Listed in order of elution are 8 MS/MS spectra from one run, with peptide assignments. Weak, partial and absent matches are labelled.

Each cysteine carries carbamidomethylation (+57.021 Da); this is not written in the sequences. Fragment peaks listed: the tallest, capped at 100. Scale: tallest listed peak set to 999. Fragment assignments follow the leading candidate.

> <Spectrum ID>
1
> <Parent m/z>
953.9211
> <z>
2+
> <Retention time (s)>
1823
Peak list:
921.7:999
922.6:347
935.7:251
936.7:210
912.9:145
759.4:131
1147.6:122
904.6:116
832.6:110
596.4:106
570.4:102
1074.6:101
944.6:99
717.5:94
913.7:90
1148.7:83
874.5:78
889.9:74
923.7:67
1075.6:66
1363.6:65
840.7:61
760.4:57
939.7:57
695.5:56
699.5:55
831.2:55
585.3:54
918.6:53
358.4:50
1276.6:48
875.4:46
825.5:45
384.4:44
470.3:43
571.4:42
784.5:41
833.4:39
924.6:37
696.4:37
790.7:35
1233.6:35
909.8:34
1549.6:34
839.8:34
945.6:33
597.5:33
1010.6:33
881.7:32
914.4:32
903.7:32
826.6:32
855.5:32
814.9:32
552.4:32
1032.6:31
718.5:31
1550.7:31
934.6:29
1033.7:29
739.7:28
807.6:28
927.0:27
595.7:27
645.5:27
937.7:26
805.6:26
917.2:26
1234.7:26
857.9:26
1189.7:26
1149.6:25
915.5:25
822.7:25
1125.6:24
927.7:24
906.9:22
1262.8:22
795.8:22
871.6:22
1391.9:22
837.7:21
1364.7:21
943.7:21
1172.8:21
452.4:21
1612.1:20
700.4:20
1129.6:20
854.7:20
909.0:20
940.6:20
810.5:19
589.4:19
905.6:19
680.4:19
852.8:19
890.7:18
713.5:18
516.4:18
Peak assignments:
| m/z | ion |
|---|---|
| 759.4 | y6 |
| 1147.6 | b10 |
| 832.6 | b7 |
| 1074.6 | y9 |
| 944.6 | p-H2O++ |
| 717.5 | b6 |
| 1148.7 | b10 13C |
| 874.5 | y7 |
| 1075.6 | y9 13C |
| 1363.6 | y12 |
| 760.4 | y6 13C |
| 699.5 | b6-H2O |
| 1276.6 | y11 |
| 875.4 | y7 13C |
| 833.4 | b7 13C |
| 1032.6 | b9 |
| 718.5 | b6 13C |
| 645.5 | y5 |
| 1189.7 | y10 |
| 1364.7 | y12 13C |
| 1129.6 | b10-H2O |
| 516.4 | y4 |
Candidate: KVEWSSDTVDNEHM[+15.9949]GR isolated at M+1 (confident)

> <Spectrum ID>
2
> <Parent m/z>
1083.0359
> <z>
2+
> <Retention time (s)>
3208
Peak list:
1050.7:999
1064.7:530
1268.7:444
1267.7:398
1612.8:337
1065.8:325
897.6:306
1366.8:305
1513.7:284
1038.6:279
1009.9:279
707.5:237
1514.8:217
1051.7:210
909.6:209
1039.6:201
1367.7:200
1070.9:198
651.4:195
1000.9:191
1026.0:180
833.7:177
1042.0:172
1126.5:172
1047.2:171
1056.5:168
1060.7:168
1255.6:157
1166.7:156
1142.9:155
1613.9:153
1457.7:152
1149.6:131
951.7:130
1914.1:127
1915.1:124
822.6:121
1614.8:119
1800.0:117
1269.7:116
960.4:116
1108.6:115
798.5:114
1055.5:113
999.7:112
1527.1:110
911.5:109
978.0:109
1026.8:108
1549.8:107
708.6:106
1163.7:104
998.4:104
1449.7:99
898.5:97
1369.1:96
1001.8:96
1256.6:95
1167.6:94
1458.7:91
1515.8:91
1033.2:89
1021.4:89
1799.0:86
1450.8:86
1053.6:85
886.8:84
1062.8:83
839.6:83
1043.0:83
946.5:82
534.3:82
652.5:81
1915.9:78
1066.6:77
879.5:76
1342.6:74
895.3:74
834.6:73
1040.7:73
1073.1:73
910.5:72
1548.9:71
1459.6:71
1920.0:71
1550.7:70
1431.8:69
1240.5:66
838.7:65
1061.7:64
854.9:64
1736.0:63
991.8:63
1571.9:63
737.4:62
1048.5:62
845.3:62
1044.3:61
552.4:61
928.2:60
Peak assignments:
| m/z | ion |
|---|---|
| 1267.7 | y11 |
| 1612.8 | y14 |
| 897.6 | b8 |
| 1366.8 | y12 |
| 1513.7 | y13 |
| 1038.6 | y9 |
| 707.5 | y6 |
| 1514.8 | y13 13C |
| 909.6 | y8 |
| 1039.6 | y9 13C |
| 1367.7 | y12 13C |
| 651.4 | b6 |
| 1026.0 | y18++ |
| 1126.5 | b10 |
| 1255.6 | b11 |
| 1166.7 | y10 |
| 1613.9 | y14 13C |
| 1457.7 | b13 |
| 1149.6 | y10-NH3 |
| 1914.1 | y17 |
| 1915.1 | y17 13C |
| 822.6 | y7 |
| 1800.0 | y16 13C |
| 1108.6 | b10-H2O |
| 798.5 | b7 |
| 708.6 | y6 13C |
| 898.5 | b8 13C |
| 1256.6 | b11 13C |
| 1167.6 | y10 13C |
| 1458.7 | b13 13C |
| 1799.0 | y16 |
| 534.3 | b5-H2O |
| 652.5 | b6 13C |
| 879.5 | b8-H2O |
| 1342.6 | b12 |
| 910.5 | y8 13C |
| 1571.9 | b14 |
| 552.4 | b5 |
Candidate: LHDSVVM[+15.9949]VTQESDNSFLVK isolated at M+1 (confident)

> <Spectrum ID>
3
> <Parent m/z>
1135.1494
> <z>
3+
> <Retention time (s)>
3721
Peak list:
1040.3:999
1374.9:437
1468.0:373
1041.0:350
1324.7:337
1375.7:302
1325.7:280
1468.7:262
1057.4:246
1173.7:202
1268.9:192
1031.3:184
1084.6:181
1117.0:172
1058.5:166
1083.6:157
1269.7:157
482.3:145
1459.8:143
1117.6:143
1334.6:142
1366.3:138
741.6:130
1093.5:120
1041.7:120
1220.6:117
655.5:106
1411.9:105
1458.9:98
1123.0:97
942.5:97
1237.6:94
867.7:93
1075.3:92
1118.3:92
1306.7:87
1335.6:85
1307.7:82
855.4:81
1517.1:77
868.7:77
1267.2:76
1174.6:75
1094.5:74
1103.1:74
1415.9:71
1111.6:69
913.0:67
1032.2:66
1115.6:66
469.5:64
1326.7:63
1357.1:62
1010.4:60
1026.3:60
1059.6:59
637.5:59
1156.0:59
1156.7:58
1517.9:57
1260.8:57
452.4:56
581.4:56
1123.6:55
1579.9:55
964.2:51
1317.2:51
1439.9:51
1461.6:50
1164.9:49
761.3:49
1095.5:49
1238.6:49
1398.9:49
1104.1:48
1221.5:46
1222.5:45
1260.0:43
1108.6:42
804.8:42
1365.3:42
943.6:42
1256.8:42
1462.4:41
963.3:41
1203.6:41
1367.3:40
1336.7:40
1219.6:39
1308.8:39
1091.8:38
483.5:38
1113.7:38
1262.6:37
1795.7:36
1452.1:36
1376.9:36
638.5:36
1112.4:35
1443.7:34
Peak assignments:
| m/z | ion |
|---|---|
| 1040.3 | y17++ |
| 1374.9 | y24++ |
| 1468.0 | y26++ |
| 1324.7 | b14 |
| 1325.7 | b14 13C |
| 1057.4 | y8 |
| 1268.9 | y22++ |
| 1058.5 | y8 13C |
| 1083.6 | b22-H2O++ |
| 482.3 | y3 |
| 1366.3 | y24-H2O++ |
| 741.6 | y5 |
| 1093.5 | b11 |
| 1220.6 | y9 or y21++ |
| 655.5 | b7 |
| 942.5 | y7 |
| 1237.6 | b13 |
| 1306.7 | b14-H2O |
| 855.4 | y6 |
| 1094.5 | b11 13C |
| 469.5 | b5 |
| 1156.0 | y20++ |
| 581.4 | y4 |
| 1579.9 | b17 |
| 1439.9 | y25++ |
| 1238.6 | b13 13C |
| 943.6 | y7 13C |
| 1219.6 | b13-H2O |
| 483.5 | y3 13C |
| 1795.7 | b19 |
Candidate: QAGLVGEPDPEGSSPGTSESWN[+0.9840]YDSNCVFCR (tentative); alternatively QAGLVGEPDPEGSSPGTSESWNYDSN[+0.9840]CVFCR (doubtful)

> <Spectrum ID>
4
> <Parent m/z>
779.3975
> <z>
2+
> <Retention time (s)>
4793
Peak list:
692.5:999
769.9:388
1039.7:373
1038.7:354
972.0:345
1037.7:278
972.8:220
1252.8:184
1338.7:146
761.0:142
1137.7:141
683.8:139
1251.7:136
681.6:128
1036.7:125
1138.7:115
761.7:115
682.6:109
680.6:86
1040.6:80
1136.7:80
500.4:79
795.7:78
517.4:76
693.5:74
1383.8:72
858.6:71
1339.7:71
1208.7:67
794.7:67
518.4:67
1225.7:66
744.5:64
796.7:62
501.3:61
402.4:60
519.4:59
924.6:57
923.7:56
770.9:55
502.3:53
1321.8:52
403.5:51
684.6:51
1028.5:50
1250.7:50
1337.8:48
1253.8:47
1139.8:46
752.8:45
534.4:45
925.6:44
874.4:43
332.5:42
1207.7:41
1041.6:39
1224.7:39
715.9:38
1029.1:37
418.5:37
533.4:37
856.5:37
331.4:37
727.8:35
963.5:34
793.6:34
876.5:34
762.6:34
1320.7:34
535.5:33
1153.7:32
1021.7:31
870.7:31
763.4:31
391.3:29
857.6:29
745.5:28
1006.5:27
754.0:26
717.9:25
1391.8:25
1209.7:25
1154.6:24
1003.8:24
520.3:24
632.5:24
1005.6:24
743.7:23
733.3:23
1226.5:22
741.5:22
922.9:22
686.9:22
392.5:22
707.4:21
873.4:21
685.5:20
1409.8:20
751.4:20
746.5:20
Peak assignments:
| m/z | ion |
|---|---|
| 1038.7 | y9 |
| 500.4 | y5-H2O |
Candidate: FLMKIYDQ[+0.9840]VQSGK (doubtful); alternatively FLMKIYDQVQ[+0.9840]SGK (doubtful); alternatively FLMKIYDQVQSGK isolated at M+1 (doubtful)

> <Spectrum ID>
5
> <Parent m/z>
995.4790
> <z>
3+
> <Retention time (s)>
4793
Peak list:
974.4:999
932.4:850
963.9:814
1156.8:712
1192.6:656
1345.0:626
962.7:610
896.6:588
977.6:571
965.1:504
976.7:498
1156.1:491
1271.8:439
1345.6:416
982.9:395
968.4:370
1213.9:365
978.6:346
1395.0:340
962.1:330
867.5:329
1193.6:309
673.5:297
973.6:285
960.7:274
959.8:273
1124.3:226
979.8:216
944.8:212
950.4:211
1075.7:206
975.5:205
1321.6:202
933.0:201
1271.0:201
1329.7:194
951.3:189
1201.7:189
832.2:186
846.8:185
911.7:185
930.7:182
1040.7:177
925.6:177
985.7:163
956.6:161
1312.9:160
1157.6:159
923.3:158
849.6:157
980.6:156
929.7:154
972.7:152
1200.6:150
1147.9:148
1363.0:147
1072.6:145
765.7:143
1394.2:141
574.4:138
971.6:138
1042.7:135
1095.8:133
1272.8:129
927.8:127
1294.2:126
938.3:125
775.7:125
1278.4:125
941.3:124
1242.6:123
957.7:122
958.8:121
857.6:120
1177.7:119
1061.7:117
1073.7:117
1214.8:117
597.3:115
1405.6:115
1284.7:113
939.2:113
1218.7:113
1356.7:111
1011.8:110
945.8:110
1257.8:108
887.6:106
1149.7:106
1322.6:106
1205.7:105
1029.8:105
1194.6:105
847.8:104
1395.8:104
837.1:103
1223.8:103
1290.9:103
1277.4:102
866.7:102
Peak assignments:
| m/z | ion |
|---|---|
| 1192.6 | y11 |
| 1345.0 | y24++ |
| 896.6 | b16++ |
| 1156.1 | y21++ |
| 1213.9 | y22++ |
| 1193.6 | y11 13C |
| 1075.7 | b19++ |
| 1321.6 | y12 |
| 1271.0 | y23++ |
| 832.2 | b15++ |
| 1394.2 | y25++ |
| 775.7 | b14++ |
| 1284.7 | b23++ |
| 1322.6 | y12 13C |
| 837.1 | y15++ |
Candidate: VPVFDDPAEDLLTHLEPTCAAM[+15.9949]EAAVR isolated at M+1 (confident)

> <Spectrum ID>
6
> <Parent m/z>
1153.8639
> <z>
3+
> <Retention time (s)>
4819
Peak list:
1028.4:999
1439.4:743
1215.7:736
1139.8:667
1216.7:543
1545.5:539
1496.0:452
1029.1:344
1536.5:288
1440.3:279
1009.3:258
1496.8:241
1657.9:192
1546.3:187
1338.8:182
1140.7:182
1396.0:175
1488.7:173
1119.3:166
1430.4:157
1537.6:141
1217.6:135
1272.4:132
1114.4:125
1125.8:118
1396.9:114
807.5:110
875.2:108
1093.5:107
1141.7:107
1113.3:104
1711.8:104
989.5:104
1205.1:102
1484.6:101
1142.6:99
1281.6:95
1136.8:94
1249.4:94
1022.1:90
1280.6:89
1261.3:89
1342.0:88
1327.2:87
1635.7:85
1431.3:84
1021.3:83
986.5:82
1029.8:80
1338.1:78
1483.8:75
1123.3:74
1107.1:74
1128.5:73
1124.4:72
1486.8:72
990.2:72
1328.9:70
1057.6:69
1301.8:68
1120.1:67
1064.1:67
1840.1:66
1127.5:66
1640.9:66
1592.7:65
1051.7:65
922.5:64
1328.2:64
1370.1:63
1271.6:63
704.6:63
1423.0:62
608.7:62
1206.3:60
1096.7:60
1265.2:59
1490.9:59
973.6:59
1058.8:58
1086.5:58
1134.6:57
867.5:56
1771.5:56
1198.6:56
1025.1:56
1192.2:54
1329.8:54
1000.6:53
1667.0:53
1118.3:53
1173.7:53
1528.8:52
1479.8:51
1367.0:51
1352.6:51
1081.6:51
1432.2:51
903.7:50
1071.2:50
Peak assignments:
| m/z | ion |
|---|---|
| 1439.4 | y24++ |
| 1215.7 | y10 |
| 1216.7 | y10 13C |
| 1545.5 | y26++ |
| 1496.0 | y25++ |
| 1536.5 | b27++ or y26-H2O++ |
| 1396.0 | y23++ |
| 1488.7 | y12 |
| 875.2 | y14++ |
| 1711.8 | b16 |
| 989.5 | y16++ |
| 1280.6 | y21++ |
| 1635.7 | y13 |
| 986.5 | b18++ or y8-H2O |
| 1338.1 | y22++ |
| 1483.8 | b14 |
| 1592.7 | b28++ |
| 867.5 | y7 |
| 1198.6 | y10-NH3 |
Candidate: SPSVVISDDEPGYDLDLFCIPNHYAEDLEK, carrying a sodium ion in place of a proton (+21.982 Da) at an undetermined site (fairly confident)

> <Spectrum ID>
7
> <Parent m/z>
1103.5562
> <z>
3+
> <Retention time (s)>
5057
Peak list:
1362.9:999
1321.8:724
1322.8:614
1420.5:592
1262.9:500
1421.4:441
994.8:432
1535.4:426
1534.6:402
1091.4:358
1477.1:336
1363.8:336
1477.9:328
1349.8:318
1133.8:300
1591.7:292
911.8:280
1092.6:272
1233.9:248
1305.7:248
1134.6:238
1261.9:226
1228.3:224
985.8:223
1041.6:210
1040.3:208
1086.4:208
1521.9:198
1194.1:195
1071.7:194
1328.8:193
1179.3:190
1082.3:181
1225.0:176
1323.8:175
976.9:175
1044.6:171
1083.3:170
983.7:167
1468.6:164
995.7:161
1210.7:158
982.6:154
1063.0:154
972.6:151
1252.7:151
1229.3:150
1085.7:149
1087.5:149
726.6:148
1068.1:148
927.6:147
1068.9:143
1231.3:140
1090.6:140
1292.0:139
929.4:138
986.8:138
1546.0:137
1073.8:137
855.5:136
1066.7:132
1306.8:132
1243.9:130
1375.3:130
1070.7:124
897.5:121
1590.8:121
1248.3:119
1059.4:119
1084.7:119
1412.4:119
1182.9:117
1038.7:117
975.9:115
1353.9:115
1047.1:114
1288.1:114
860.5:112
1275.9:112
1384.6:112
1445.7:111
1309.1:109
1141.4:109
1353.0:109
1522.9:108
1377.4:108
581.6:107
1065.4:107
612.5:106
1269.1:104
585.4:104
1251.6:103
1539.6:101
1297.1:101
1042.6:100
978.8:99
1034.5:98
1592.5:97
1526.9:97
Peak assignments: no assignments
Candidate: none found

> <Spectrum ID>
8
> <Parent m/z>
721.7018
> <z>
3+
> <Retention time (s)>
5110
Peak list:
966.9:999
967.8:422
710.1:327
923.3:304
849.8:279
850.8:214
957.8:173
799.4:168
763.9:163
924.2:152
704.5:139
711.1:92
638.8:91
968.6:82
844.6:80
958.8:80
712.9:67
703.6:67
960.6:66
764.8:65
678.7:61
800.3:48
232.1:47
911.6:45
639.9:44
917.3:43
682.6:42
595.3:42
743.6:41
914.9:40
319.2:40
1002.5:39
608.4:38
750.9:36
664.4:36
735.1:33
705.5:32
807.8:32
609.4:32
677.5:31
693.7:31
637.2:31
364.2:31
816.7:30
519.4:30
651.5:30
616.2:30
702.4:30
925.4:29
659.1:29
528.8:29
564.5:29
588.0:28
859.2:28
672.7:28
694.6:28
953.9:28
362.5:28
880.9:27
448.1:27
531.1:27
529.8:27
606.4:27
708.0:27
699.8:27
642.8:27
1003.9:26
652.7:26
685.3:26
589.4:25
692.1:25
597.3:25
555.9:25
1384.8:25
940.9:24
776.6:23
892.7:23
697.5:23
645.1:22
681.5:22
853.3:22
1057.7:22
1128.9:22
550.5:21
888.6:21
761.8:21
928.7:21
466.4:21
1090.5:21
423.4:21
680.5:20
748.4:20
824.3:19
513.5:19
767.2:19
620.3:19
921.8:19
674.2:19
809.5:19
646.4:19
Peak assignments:
| m/z | ion |
|---|---|
| 966.9 | y19++ |
| 923.3 | y18++ |
| 849.8 | y17++ |
| 957.8 | y9 or y19-H2O++ |
| 799.4 | y16++ |
| 763.9 | y15++ |
| 638.8 | y19-H2O+++ |
| 844.6 | y8 |
| 678.7 | y13++ |
| 743.6 | y7 |
| 319.2 | b3 |
| 735.1 | y14++ |
| 519.4 | y5 |
| 564.5 | y11++ |
| 606.4 | y6 |
| 466.4 | b4 |
Candidate: CASFTAGIVEAVLTHSGFPAK (confident)

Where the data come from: This sample is of Mus musculus origin. Sample conditions: run type: fraction series; material: brain; extract: whole proteome, in-gel tryptic digest; fraction: 11. Protein digestion was performed with trypsin. How were the spectra acquired? On LTQ Orbitrap, using CID. The fragment scans are low resolution (about ±0.5 m/z).